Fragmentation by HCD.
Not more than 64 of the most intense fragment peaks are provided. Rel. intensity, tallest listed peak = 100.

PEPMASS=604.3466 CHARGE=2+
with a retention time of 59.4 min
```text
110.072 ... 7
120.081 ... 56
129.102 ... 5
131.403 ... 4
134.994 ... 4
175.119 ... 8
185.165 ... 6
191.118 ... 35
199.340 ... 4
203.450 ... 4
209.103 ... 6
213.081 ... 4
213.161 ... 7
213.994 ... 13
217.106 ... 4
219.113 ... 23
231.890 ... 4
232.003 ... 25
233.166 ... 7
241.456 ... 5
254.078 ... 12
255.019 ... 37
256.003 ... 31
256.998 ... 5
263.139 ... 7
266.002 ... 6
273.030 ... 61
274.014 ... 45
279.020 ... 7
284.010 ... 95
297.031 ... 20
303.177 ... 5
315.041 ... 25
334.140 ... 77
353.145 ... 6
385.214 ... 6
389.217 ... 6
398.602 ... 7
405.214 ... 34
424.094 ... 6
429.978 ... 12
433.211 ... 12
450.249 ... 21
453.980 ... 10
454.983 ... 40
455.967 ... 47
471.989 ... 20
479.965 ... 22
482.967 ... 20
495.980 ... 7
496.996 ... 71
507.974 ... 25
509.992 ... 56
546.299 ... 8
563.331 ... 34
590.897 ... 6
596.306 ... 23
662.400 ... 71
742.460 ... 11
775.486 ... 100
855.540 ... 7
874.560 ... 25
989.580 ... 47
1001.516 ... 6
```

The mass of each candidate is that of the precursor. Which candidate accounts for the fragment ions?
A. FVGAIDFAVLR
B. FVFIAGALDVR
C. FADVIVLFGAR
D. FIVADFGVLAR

C, sequence FADVIVLFGAR. Matched fragment ions of the b and y series: 1 for A, 2 for B, 12 for C and 4 for D.

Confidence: secure, 99%
Peak labels:
  175.119 y1
  303.177 y3
  450.249 y4
  563.331 y5
  662.400 y6
  775.486 y7
  874.560 y8
  989.580 y9
  219.113 b2
  334.140 b3
  433.211 b4
  546.299 b5
  191.118 a2
  405.214 a4
  389.217 int LFGA
  120.081 F immonium